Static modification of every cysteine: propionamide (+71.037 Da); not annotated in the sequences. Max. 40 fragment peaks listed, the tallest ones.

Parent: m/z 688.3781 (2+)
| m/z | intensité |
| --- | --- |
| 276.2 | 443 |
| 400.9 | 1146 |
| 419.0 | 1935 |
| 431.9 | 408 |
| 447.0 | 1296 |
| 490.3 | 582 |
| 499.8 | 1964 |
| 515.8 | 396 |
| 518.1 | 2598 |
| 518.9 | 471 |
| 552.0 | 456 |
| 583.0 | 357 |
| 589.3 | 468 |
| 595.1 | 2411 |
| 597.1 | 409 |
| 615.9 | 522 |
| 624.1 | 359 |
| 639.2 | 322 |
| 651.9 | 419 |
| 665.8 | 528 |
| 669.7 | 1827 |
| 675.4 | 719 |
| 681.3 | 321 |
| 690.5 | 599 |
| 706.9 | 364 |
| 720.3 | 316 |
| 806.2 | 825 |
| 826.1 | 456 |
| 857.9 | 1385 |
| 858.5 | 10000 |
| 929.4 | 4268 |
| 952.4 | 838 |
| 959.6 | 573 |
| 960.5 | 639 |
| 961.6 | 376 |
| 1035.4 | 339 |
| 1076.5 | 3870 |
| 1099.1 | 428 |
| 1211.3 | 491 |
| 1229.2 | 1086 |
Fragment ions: 276.2 y2, 589.3 y5, 858.5 y8, 929.4 y9, 1076.5 y10, 595.1 y11²⁺, 447.0 b4, 518.1 b5, 597.1 b6-H2O, 490.3 a5
First choice: VSIFAPTAEALEK
Match probability: 0.99
PTMs: none
Share of listed intensity explained: 56%
Bonds covered: 6 of 12
Observed mass: 1374.742 Da
Order not fixed by the main ion series: V1-S2, P6-A8, E9-L11, E12-K13

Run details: Material from Desulfovibrio falkowii was analysed. The protease used was trypsin. Data were collected with CID fragmentation on LTQ Orbitrap. Expect fragment mass errors of up to 0.5 m/z.